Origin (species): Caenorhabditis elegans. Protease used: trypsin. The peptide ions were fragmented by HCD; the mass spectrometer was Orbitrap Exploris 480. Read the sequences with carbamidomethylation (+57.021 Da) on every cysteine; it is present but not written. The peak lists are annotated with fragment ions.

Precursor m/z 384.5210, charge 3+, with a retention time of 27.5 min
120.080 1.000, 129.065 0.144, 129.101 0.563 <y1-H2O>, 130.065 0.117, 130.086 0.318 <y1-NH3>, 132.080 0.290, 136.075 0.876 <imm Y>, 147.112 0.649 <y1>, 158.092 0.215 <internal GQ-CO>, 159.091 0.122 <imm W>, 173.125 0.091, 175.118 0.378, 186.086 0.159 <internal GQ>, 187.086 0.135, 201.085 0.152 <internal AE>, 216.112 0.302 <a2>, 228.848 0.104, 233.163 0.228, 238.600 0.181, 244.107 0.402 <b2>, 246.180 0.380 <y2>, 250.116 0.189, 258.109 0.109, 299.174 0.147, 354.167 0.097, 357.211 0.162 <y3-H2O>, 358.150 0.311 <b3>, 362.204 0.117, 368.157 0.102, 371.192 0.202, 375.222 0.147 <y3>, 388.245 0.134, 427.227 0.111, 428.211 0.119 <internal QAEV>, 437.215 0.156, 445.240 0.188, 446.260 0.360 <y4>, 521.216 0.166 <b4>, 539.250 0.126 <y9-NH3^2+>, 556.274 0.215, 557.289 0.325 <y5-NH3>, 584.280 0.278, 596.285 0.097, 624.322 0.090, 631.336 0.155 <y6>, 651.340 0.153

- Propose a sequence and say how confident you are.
  - GWNYGQAEVK [99%]